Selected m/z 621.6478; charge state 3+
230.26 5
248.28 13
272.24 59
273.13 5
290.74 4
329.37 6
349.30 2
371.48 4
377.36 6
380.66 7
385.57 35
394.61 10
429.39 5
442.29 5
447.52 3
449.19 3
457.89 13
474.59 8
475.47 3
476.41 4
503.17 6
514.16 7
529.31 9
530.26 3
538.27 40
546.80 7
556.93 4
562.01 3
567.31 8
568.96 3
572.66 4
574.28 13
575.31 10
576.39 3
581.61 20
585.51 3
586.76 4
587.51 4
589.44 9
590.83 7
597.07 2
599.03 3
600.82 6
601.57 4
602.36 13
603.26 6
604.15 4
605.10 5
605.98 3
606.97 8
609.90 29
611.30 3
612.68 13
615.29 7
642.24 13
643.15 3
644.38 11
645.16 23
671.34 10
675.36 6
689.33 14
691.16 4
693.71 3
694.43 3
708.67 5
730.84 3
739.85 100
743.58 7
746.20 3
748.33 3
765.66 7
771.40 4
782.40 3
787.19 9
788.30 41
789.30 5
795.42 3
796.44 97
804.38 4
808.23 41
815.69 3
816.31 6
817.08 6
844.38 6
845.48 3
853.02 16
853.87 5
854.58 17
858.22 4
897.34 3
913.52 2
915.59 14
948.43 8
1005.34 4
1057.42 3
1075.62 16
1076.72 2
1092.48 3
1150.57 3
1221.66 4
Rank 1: [+229.1629]-VIC[+57.0215]SVC[+57.0215]GSEQELPR (prob. 99%)
Chemical formula: C74[13C]4H132N21[15N]O26S2
Calculated monoisotopic mass: 1861.9229 Da
Precursor mass error: -0.7 ppm
Intensity explained: 51%
From protein: Protein kinase domain-containing protein (PAPYR_9454, A0ABQ8U8A8)
Taxon: Paratrimastix pyriformis
Precursor neutral mass: 1861.922 Da
Cleavage: one end was not made by the enzyme
Fragment matches: 272.24 (y2) | 329.37 (b1) | 385.57 (y3) | 442.29 (b2) | 529.31 (y9-H2O++) | 538.27 (y9++) | 574.28 (a3) | 602.36 (b3) | 603.26 (b3 M+1) | 642.24 (y5) | 643.15 (y5 M+1) | 671.34 (b4-H2O) | 689.33 (b4) | 739.85 (b11++) | 771.40 (y6) | 788.30 (b5) | 789.30 (b5 M+1) | 796.44 (b12++) | 915.59 (y8) | 948.43 (b6) | 1075.62 (y9) | 1076.72 (y9 M+1) | 1092.48 (b8) | 1221.66 (b9)

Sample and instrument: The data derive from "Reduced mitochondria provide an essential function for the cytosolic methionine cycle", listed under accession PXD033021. Source organism: Paratrimastix pyriformis. Experimental condition: material: cells; tmt channels: differential centrifugation subcellular fractions (LOPIT). Digested with trypsin. Instrument and fragmentation method: Orbitrap Fusion, CID. Fragment m/z values are accurate only to about 0.5.